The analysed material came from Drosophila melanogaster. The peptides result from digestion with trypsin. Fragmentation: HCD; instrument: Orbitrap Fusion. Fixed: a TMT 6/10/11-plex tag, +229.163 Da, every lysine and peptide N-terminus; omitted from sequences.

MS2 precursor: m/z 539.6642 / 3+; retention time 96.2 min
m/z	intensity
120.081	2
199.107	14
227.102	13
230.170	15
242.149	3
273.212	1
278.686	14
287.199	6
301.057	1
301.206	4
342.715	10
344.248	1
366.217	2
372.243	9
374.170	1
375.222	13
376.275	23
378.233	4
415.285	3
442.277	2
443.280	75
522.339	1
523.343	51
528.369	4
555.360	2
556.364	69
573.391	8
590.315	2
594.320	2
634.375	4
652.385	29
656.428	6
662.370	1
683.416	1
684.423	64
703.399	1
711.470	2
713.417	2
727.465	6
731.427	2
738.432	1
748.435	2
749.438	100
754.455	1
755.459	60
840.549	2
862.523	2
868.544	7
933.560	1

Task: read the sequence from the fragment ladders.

Precursor m/z 539.6642 at 3+ works out to 1615.971 Da neutral mass.

Reading the y ions from the C-terminus, with water plus a proton (19.018) as the start:
y1 376.275: +357.257 = K(+229.16)
y2 523.343: +147.068 = F
y3 652.385: +129.042 = E
y4 749.438: +97.053 = P
y5 862.523: +113.085 = L/I
y6 933.560: +71.037 = A
Last y ion to MH+: 683.42 = an unassigned stretch

From a start of one proton (1.007), the b ions read from the N-terminal end:
b1 301.206: +300.199 = A with the terminal +229.16
b2 372.243: +71.037 = A
b3 443.280: +71.037 = A
b4 556.364: +113.084 = L/I
b5 684.423: +128.059 = Q
b6 755.459: +71.036 = A
b7 868.544: +113.085 = L/I

Record: peptide AAALQALPEFK, matched; mass 1615.970 Da, calculated. The steps do not tell L from I, so the letters chosen there are not shown by the ladders.

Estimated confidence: very high
Fragment assignments:
120.081 → imm F
199.107 → internal PE-CO
227.102 → internal PE
230.170 → intact tag
242.149 → internal LQ
273.212 → a1+
301.206 → b1+
344.248 → a2+
366.217 → y4-H2O++
372.243 → b2+
374.170 → internal PEF
375.222 → y4++
376.275 → y1+
415.285 → a3+
443.280 → b3+
523.343 → y2+
528.369 → a4+
556.364 → b4+
634.375 → y3-H2O+
652.385 → y3+
656.428 → a5+
684.423 → b5+
727.465 → a6+
731.427 → y4-H2O+
738.432 → b6-NH3+
749.438 → y4+
755.459 → b6+
840.549 → a7+
862.523 → y5+
868.544 → b7+
933.560 → y6+